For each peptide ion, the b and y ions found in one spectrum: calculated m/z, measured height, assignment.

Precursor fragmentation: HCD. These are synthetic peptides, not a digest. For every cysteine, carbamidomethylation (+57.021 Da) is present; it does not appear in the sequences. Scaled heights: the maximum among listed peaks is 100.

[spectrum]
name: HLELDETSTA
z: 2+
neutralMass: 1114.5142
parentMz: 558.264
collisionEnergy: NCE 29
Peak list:
191.103:100[y2]  251.150:43[b2]
369.177:29[b6++]  380.193:8[b3]
493.277:26[b4]  608.304:69[b5]
737.346:93[b6]  838.394:67[b7]
925.426:35[b8]

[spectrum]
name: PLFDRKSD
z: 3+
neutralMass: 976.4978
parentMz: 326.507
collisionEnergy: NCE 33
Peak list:
134.045:18[y1]  211.144:6[b2]
221.077:8[y2]  253.140:10[y4++]
349.172:11[y3]  384.188:23[y6++]
440.730:6[y7++]  505.273:49[y4]
620.300:77[y5]  767.368:100[y6]

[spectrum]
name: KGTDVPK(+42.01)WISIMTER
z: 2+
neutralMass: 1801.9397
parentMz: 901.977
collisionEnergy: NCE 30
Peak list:
175.119:8[y1]  186.124:1[b2]
287.171:2[b3]  402.198:17[b4]
405.209:1[y3]  501.267:31[b5]
536.250:4[y4]  649.334:2[y5]
651.847:17[y10++]  701.382:2[y11++]
736.366:10[y6]  768.425:3[b7]
837.930:1[y14++]  849.450:9[y7]
954.504:2[b8]  1035.529:12[y8]
1067.588:2[b9]  1205.635:5[y9]
1267.704:1[b11]  1302.688:100[y10]
1401.756:13[y11]

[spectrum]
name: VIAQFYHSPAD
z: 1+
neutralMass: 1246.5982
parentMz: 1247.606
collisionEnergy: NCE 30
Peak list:
213.160:12[b2]  302.135:16[y3]
389.167:19[y4]  412.255:24[b4]
526.226:45[y5]  559.324:25[b5]
689.289:10[y6]  722.387:22[b6]
859.446:60[b7]  946.478:100[b8]
1035.453:11[y9]  1114.568:8[b10]

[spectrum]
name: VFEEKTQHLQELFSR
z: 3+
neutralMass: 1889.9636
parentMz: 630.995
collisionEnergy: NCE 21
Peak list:
247.144:31[b2]  376.187:9[b3]
409.219:4[y3]  446.748:11[y7++]
500.248:21[b8++]  505.229:6[b4]
515.277:6[y8++]  522.303:7[y4]
556.790:29[b9++]  579.307:5[y9++]
620.820:15[b10++]  629.831:26[y10++]
633.324:4[b5]  651.346:18[y5]
685.341:9[b11++]  693.878:19[y11++]
741.883:5[b12++]  758.399:40[y12++]
779.405:25[y6]  822.921:100[y13++]
892.489:12[y7]  896.455:18[y14++]
999.489:5[b8]

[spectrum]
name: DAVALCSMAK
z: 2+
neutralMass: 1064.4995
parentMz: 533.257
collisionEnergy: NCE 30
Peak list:
147.113:4[y1]  187.071:44[b2]
218.150:4[y2]  286.140:27[b3]
349.190:4[y3]  355.172:4[y6++]
357.177:10[b4]  390.691:1[y7++]
436.222:9[y4]  440.225:4[y8++]
596.253:30[y5]  709.337:45[y6]
780.374:100[y7]  879.443:19[y8]

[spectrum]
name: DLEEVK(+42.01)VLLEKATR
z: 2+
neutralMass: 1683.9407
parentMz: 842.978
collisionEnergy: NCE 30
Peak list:
175.119:8[y1]  229.118:36[b2]
276.167:11[y2]  347.204:17[y3]
358.161:38[b3]  475.299:22[y4]
487.203:43[b4]  550.345:29[y9++]
586.272:27[b5]  599.880:29[y10++]
604.341:39[y5]  664.401:33[y11++]
717.425:51[y6]  728.922:41[y12++]
756.377:29[b6]  785.464:19[y13++]
830.509:68[y7]  855.446:22[b7]
929.578:72[y8]  1099.683:100[y9]
1198.752:38[y10]  1327.794:21[y11]
1456.837:9[y12]

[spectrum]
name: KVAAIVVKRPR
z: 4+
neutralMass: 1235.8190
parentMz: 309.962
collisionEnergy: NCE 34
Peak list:
175.119:9[y1]  214.640:1[y3++]
228.171:3[b2]  272.172:14[y2]
278.688:21[y4++]  299.208:8[b3]
328.222:81[y5++]  370.245:20[b4]
377.756:100[y6++]  428.273:3[y3]
434.298:12[y7++]  469.817:8[y8++]
483.329:6[b5]  505.335:6[y9++]
556.368:7[y4]  655.436:4[y5]
754.505:1[y6]

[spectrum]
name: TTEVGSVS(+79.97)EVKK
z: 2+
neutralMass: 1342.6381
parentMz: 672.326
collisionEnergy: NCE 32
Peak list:
147.113:34[y1]  203.103:99[b2]
275.208:36[y2]  332.145:100[b3]
374.276:22[y3]  431.214:24[b4]
457.223:6[y8++]  488.235:6[b5]
503.319:16[y4]  506.757:8[y9++]
571.279:7[y10++]  621.802:10[y11++]
670.317:39[y5]  769.386:11[y6]
856.418:18[y7]  913.439:94[y8]
1012.507:40[y9]  1141.550:18[y10]

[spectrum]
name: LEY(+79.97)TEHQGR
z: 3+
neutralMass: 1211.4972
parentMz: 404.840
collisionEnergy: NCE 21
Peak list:
232.140:4[y2]  243.134:14[b2]
249.133:5[y4++]  360.199:9[y3]
364.178:4[y6++]  427.160:5[b6++]
485.693:100[y7++]  491.189:2[b7++]
497.258:3[y4]  550.214:85[y8++]
626.300:1[y5]  727.348:2[y6]